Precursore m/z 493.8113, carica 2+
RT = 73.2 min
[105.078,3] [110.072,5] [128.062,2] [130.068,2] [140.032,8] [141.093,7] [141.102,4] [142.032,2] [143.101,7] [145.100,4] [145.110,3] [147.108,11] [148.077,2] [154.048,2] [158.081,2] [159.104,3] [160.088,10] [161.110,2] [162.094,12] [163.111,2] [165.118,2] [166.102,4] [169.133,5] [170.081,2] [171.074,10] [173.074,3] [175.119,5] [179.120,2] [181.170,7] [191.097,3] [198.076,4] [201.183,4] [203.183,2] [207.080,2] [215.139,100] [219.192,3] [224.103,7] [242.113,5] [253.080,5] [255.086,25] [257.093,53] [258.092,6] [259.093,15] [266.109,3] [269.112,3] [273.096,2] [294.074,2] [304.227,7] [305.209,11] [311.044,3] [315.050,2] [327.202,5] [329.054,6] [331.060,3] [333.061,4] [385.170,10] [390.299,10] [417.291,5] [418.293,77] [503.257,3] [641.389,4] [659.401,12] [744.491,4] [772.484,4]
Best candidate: [iTRAQ8plex]-LPSGLPV - medium, 75%
Peak assignments:
215.14: y2 +PV
418.29: b1 +[iTRAQ8plex]-L
659.40: b4 +PSG
772.48: b5 +L
641.39: b4-H2O
390.30: a1
744.49: a5
224.10: int(PSG-H2O)
242.11: int(PSG)

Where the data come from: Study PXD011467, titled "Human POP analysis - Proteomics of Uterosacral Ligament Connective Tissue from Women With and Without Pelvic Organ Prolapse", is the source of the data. Derived from Homo sapiens. Experimental condition: material: uterosacral ligament connective tissue. For digestion, trypsin was used. Run on Q Exactive.